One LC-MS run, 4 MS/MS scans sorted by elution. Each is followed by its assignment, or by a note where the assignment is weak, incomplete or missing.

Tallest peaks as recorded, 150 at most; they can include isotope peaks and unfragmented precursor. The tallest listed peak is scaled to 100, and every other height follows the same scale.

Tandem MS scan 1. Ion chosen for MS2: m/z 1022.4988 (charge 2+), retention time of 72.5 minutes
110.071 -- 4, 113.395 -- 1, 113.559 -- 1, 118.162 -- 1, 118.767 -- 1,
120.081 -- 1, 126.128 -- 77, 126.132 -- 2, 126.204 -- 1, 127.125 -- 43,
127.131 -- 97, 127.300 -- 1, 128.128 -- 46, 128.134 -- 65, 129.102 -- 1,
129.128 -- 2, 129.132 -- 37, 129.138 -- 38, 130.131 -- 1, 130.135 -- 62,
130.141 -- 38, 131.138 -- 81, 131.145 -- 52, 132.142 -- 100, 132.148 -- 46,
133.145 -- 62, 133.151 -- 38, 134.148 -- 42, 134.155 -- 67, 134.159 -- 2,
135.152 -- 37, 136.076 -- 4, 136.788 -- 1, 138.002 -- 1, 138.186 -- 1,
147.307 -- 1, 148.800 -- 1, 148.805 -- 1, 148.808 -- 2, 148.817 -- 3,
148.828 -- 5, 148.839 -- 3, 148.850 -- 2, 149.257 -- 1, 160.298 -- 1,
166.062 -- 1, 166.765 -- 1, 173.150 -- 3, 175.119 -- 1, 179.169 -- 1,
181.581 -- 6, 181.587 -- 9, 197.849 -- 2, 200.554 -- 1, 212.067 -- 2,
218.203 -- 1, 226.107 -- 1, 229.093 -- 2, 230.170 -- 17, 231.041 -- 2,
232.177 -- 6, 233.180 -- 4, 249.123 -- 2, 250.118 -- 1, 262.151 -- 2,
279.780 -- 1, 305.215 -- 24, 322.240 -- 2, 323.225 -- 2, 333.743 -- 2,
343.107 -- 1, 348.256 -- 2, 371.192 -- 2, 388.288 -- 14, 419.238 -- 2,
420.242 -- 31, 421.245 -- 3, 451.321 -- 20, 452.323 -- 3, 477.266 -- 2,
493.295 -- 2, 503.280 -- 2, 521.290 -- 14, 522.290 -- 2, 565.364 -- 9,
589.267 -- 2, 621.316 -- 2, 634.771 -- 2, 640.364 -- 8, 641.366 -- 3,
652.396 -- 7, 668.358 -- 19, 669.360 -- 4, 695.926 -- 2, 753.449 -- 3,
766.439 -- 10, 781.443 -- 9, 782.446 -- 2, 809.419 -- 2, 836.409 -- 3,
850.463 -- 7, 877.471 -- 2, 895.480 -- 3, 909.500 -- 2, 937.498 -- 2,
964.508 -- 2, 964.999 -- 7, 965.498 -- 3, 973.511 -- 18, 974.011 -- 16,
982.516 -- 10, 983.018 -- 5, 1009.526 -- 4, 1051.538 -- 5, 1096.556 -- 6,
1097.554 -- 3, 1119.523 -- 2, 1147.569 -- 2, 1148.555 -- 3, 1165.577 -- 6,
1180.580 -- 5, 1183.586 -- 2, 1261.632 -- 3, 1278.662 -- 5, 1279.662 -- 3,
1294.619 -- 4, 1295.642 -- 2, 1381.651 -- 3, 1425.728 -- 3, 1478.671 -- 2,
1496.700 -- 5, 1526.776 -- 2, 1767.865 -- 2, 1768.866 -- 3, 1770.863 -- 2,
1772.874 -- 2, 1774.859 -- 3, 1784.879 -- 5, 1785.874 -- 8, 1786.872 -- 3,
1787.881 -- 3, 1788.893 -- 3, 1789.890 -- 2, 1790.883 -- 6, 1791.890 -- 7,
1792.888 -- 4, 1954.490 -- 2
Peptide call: (+304.21)-DTFLS(+79.97)SNENSNK(+304.21)
Confidence in the match: almost certain
Alternatives: none found
Marked peaks:
immonium F 120.081
tag reporter 126.128
tag reporter 126.132
tag reporter 127.125
tag reporter 127.131
tag reporter 128.128
tag reporter 128.134
tag reporter 129.128
tag reporter 129.132
tag reporter 129.138
tag reporter 130.131
tag reporter 130.135
tag reporter 130.141
tag reporter 131.138
tag reporter 131.145
tag reporter 132.142
tag reporter 132.148
tag reporter 133.145
tag reporter 133.151
tag reporter 134.148
tag reporter 134.155
tag reporter 134.159
tag reporter 135.152
internal-TF 249.123
whole tag 305.215
b1 420.242
b1 isotope 421.245
y1 451.321
y1 isotope 452.323
a2 493.295
b2-H2O 503.280
b2 521.290
b2 isotope 522.290
y2 565.364
a3 640.364
a3 isotope 641.366
y3 652.396
b3 668.358
b3 isotope 669.360
a4 753.449
y4 766.439
b4 781.443
b4 isotope 782.446
b5-H3PO4 850.463
y5-H2O 877.471
y5 895.480
b6-H3PO4 937.498
prec-H3PO4++ 973.511
prec-H3PO4++ isotope 974.011
y6 1009.526
b7-H3PO4 1051.538
y7 1096.556
y7 isotope 1097.554
y8-H3PO4 1165.577
b8-H3PO4 1180.580
y9-H3PO4 1278.662
y9-H3PO4 isotope 1279.662
b9-H3PO4 1294.619
b10-H3PO4 1381.651
y10-H3PO4 1425.728
y11-H3PO4 1526.776

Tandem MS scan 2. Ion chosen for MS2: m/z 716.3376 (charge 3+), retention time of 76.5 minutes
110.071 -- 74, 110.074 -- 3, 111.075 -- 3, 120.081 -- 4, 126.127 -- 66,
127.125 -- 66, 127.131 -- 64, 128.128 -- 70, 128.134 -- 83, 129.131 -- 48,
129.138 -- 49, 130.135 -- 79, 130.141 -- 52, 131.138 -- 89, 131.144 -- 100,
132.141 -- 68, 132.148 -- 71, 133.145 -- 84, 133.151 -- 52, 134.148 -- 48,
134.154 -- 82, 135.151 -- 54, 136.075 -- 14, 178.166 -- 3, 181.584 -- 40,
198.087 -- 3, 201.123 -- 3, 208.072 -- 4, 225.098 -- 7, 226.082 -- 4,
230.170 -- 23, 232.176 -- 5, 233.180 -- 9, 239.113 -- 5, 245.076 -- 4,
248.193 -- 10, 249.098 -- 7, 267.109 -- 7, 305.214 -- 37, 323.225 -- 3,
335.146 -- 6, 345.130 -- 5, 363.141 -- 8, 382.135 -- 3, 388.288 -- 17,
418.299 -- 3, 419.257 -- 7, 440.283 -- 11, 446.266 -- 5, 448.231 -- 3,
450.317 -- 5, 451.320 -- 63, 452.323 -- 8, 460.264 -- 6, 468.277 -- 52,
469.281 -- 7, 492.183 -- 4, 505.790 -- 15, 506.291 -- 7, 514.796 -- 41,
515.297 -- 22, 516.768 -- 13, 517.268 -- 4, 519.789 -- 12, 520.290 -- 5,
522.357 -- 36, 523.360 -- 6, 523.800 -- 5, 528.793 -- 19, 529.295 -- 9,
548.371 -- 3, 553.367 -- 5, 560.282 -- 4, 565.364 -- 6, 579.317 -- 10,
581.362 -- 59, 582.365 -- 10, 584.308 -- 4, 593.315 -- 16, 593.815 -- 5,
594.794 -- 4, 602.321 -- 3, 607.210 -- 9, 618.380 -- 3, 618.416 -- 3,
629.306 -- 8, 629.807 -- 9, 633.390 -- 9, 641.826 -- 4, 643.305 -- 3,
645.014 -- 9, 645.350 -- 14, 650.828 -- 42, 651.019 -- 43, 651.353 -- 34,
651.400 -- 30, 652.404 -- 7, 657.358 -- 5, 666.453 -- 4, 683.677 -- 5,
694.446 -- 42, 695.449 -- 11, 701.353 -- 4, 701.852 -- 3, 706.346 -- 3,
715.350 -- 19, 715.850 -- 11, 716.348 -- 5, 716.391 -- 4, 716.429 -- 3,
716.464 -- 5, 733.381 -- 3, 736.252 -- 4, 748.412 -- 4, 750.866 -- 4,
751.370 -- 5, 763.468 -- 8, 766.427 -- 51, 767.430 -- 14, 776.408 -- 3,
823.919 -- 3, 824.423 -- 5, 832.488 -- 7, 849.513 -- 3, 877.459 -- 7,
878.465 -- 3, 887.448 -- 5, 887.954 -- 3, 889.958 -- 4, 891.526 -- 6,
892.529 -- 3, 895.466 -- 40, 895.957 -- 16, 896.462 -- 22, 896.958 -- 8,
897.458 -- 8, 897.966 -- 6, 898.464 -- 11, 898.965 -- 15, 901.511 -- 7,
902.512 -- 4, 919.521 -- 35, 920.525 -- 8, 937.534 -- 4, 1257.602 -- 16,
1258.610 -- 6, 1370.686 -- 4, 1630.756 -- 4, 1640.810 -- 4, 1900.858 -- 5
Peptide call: (+304.21)-YILS(+79.97)S(+79.97)SHEDEAK(+304.21)
Confidence in the match: more likely than not
Alternatives: (+304.21)-YILS(+79.97)SS(+79.97)HEDEAK(+304.21) (less likely)
Marked peaks (top candidate):
immonium H 110.071
immonium H isotope 111.075
tag reporter 126.127
tag reporter 127.125
tag reporter 127.131
tag reporter 128.128
tag reporter 128.134
tag reporter 129.131
tag reporter 129.138
tag reporter 130.135
tag reporter 130.141
tag reporter 131.138
tag reporter 131.144
tag reporter 132.141
tag reporter 132.148
tag reporter 133.145
tag reporter 133.151
tag reporter 134.148
tag reporter 134.154
tag reporter 135.151
immonium Y 136.075
internal-SH 225.098
internal-HE-CO 239.113
internal-ED 245.076
internal-HE-H2O 249.098
internal-HE 267.109
whole tag 305.214
internal-HED 382.135
a1 440.283
y1 451.320
y1 isotope 452.323
b1 468.277
b1 isotope 469.281
y6++ 516.768
y6++ isotope 517.268
y2 522.357
y2 isotope 523.360
a2 553.367
y7++ 560.282
b2 581.362
b2 isotope 582.365
y8-H3PO4++ 594.794
y3-H2O 633.390
y3 651.400
y3 isotope 652.404
a3 666.453
prec-H3PO4+++ 683.677
b3 694.446
b3 isotope 695.449
y4-H2O 748.412
b4-H3PO4 763.468
y4 766.427
y4 isotope 767.430
y5-H2O 877.459
y5-H2O isotope 878.465
y5 895.466
y5 isotope 896.462
y5 2nd isotope 897.458

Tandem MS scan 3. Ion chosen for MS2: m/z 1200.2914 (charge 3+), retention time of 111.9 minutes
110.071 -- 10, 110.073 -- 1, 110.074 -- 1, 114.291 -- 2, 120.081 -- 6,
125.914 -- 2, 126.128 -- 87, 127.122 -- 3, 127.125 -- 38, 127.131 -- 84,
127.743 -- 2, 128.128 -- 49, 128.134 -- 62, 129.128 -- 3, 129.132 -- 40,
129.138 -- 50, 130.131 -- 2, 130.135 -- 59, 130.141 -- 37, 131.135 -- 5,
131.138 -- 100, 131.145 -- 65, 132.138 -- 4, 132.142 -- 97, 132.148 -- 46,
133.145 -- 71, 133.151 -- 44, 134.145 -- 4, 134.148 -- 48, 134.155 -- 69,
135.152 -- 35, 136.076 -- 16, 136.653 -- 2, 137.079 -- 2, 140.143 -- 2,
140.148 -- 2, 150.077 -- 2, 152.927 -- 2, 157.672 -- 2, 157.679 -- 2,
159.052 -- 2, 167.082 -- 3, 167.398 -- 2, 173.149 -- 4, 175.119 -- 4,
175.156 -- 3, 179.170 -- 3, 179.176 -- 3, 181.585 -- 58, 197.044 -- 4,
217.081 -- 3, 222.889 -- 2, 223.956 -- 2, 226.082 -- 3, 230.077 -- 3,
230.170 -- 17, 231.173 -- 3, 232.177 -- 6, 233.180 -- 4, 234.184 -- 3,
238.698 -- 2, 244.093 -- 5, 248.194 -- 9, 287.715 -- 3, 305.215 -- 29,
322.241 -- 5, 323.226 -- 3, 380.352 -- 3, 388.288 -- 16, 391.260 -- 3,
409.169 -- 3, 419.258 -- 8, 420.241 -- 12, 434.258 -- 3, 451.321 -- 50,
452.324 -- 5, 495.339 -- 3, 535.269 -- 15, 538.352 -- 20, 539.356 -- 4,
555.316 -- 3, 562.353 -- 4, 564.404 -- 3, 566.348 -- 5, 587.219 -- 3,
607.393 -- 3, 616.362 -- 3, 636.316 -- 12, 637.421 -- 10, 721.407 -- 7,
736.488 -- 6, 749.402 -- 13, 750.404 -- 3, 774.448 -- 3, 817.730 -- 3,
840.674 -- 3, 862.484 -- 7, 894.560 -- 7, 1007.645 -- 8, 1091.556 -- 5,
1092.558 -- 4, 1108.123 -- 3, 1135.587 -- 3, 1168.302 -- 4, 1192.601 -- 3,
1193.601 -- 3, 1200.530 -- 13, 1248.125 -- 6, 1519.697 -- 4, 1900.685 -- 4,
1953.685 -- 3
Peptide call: (+304.21)-DDTLINDTIGK(+304.21)EDEEGGT(+79.97)IGTVVSK(+304.21)
Confidence in the match: highly likely
Alternatives: none found
Marked peaks:
tag reporter 126.128
tag reporter 127.122
tag reporter 127.125
tag reporter 127.131
tag reporter 128.128
tag reporter 128.134
tag reporter 129.128
tag reporter 129.132
tag reporter 129.138
tag reporter 130.131
tag reporter 130.135
tag reporter 130.141
tag reporter 131.135
tag reporter 131.138
tag reporter 131.145
tag reporter 132.138
tag reporter 132.142
tag reporter 132.148
tag reporter 133.145
tag reporter 133.151
tag reporter 134.145
tag reporter 134.148
tag reporter 134.155
tag reporter 135.152
internal-EGG-H2O 226.082
internal-EGG 244.093
whole tag 305.215
b1 420.241
y1 451.321
y1 isotope 452.324
b2 535.269
y2 538.352
y2 isotope 539.356
b3 636.316
y3 637.421
a4 721.407
y4 736.488
b4 749.402
b4 isotope 750.404
b5 862.484
y6 894.560
y7 1007.645
b7 1091.556
b7 isotope 1092.558
b8 1192.601
b8 isotope 1193.601

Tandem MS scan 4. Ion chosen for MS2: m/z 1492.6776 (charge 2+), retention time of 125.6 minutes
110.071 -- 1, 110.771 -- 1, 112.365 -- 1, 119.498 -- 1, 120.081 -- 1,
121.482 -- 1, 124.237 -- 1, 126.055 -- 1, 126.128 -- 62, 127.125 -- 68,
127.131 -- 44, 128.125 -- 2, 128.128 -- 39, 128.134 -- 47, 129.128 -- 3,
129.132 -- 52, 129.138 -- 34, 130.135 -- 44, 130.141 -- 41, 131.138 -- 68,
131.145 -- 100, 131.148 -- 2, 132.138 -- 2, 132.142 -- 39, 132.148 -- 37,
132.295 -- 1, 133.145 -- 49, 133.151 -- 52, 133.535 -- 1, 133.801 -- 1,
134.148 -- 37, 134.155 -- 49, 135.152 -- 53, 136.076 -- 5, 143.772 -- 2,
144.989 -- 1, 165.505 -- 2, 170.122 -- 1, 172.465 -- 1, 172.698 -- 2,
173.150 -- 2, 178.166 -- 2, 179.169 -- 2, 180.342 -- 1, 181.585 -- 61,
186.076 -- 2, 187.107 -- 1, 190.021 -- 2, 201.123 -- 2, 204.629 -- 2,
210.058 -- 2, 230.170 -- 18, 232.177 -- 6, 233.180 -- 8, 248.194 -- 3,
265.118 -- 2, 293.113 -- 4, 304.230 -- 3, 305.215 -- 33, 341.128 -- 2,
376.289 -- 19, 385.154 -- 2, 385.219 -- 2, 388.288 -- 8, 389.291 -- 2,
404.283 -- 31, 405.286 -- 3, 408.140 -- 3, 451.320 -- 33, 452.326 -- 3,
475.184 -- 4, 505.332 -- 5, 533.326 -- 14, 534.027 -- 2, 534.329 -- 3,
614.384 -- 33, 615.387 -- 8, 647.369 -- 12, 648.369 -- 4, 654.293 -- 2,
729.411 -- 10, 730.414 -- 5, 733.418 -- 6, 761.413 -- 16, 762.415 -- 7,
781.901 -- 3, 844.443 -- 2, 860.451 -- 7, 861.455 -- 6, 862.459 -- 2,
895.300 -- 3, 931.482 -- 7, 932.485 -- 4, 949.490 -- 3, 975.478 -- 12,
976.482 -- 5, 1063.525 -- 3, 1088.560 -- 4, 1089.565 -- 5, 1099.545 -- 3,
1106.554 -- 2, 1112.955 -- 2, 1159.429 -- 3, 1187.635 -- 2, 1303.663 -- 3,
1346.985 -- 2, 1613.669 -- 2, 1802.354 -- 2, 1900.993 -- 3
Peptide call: (+304.21)-VENNTSMT(+79.97)EYEDVIDMDYK(+304.21)
Confidence in the match: more likely than not
Alternatives: (+304.21)-VENNTSMTEY(+79.97)EDVIDMDYK(+304.21) (less likely); (+304.21)-VENNTS(+79.97)MTEYEDVIDMDYK(+304.21) (less likely)
Marked peaks (top candidate):
tag reporter 126.128
tag reporter 127.125
tag reporter 127.131
tag reporter 128.125
tag reporter 128.128
tag reporter 128.134
tag reporter 129.128
tag reporter 129.132
tag reporter 129.138
tag reporter 130.135
tag reporter 130.141
tag reporter 131.138
tag reporter 131.145
tag reporter 131.148
tag reporter 132.138
tag reporter 132.142
tag reporter 132.148
tag reporter 133.145
tag reporter 133.151
tag reporter 134.148
tag reporter 134.155
tag reporter 135.152
immonium Y 136.076
internal-EY-CO 265.118
internal-EY 293.113
whole tag 305.215
a1 376.289
b1 404.283
b1 isotope 405.286
internal-YED 408.140
y1 451.320
y1 isotope 452.326
internal-IDMD 475.184
a2 505.332
b2 533.326
b2 isotope 534.329
y2 614.384
y2 isotope 615.387
b3 647.369
b3 isotope 648.369
y3 729.411
y3 isotope 730.414
a4 733.418
b4 761.413
b4 isotope 762.415
b5-H2O 844.443
y4 860.451
y4 isotope 861.455
y4 2nd isotope 862.459
b6-H2O 931.482
b6-H2O isotope 932.485
b6 949.490
y5 975.478
y5 isotope 976.482
y6 1088.560
y6 isotope 1089.565
y7 1187.635

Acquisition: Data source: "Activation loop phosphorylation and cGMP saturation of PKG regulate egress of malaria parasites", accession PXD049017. Taxonomy: Plasmodium falciparum 3D7. The sample: strain: 3D7; material: schizonts; treatment: compound 2 for 2 h then washout for 15 min; extract: phosphopeptides (SMOAC TiO2 and Fe-NTA), high pH reversed-phase fraction; tmt mix: PKG-GFP control, pkg T695A and pkg T695E lines (rapamycin treated), 3 biological x 2 technical replicates; fraction: 4. The enzyme used for digestion was trypsin. Acquired on Orbitrap Eclipse with HCD.